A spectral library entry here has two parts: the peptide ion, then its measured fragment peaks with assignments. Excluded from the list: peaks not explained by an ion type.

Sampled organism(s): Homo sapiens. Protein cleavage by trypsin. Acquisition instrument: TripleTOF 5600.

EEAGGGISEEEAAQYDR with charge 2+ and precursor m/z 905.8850
-----
86.095 (I=10) = immonium L/I
231.094 (I=28) = a2
241.088 (I=21) = b2-H2O
259.095 (I=14) = b2
312.115 (I=28) = b3-H2O
369.140 (I=15) = b4-H2O
453.215 (I=17) = y3
483.181 (I=39) = b6-H2O
581.265 (I=18) = y4
652.316 (I=21) = y5
701.304 (I=10) = b8
723.357 (I=53) = y6
776.855 (I=7) = y15^2+
834.363 (I=7) = y7-H2O
852.391 (I=39) = y7
981.424 (I=44) = y8
1070.444 (I=7) = b11-H2O
1092.455 (I=14) = y9-H2O
1110.479 (I=21) = y9
1179.490 (I=40) = y10-H2O
1197.509 (I=100) = y10
1310.587 (I=39) = y11
1349.622 (I=7) = y12-H2O
1367.585 (I=32) = y12
1424.644 (I=24) = y13
1463.651 (I=7) = y14-H2O
1481.644 (I=21) = y14
-----
P(correct): 99%

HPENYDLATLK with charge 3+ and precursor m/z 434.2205
-----
84.044 (I=27) = immonium E-H2O
86.098 (I=100) = immonium L/I
130.087 (I=35) = y1-NH3
136.075 (I=100) = immonium Y
147.114 (I=30) = y1
235.119 (I=78) = b2
260.197 (I=26) = y2
346.153 (I=34) = b3-H2O
361.245 (I=52) = y3
414.277 (I=35) = y4-H2O
432.284 (I=100) = y4
460.191 (I=65) = b4-H2O
478.208 (I=99) = b4
545.356 (I=89) = y5
569.259 (I=39) = b10-NH3^2+
641.262 (I=47) = b5
643.369 (I=26) = y6-NH3
660.396 (I=86) = y6
739.273 (I=52) = b6-NH3
756.302 (I=65) = b6
869.384 (I=31) = b7
-----
P(correct): 99%

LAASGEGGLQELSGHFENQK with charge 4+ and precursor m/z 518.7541
-----
258.109 (I=11) = QE internal
389.212 (I=11) = y3
401.698 (I=14) = y6^2+
430.211 (I=12) = y7^2+
473.720 (I=27) = y8^2+
514.251 (I=11) = p-H2O^4+
529.253 (I=11) = b6
530.266 (I=36) = y9^2+
585.780 (I=28) = y10-H2O^2+
594.787 (I=45) = y10^2+
625.302 (I=27) = b8-H2O
643.310 (I=37) = b8
649.800 (I=48) = y11-H2O^2+
650.303 (I=100) = y11-NH3^2+
658.821 (I=46) = y11^2+
665.327 (I=27) = y5
715.358 (I=18) = y12^2+
756.378 (I=10) = b9
772.368 (I=32) = y14^2+
785.351 (I=10) = y6-NH3
802.382 (I=16) = y6
859.414 (I=24) = y7
865.408 (I=23) = y16^2+
946.430 (I=22) = y8
-----
P(correct): 99%

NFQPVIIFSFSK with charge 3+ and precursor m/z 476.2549
-----
308.156 (I=12) = y5^2+
364.695 (I=10) = y6^2+
373.150 (I=14) = b3-NH3
381.204 (I=27) = y3
390.173 (I=66) = b3
421.242 (I=12) = y7^2+
450.226 (I=8) = y4-H2O
468.242 (I=55) = y4
487.233 (I=17) = b4
569.263 (I=8) = b5-NH3
574.334 (I=8) = y10-H2O^2+
586.297 (I=59) = b5
597.298 (I=18) = y5-H2O
615.317 (I=100) = y5
682.358 (I=12) = b6-NH3
699.372 (I=39) = b6
728.399 (I=70) = y6
795.435 (I=6) = b7-NH3
812.454 (I=6) = b7
841.478 (I=59) = y7
940.547 (I=8) = y8
941.524 (I=4) = b8-H2O
-----
P(correct): 99%

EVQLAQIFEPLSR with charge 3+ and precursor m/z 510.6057
-----
175.117 (I=22) = y1
339.164 (I=43) = b3-H2O
441.241 (I=15) = QLAQ internal
455.262 (I=13) = y4-NH3
470.259 (I=20) = b4
472.282 (I=100) = y4
601.323 (I=55) = y5
669.355 (I=20) = b6
748.391 (I=86) = y6
764.439 (I=8) = b7-H2O
782.439 (I=18) = b7
861.481 (I=33) = y7
989.538 (I=8) = y8
1060.590 (I=10) = y9
-----
P(correct): 99%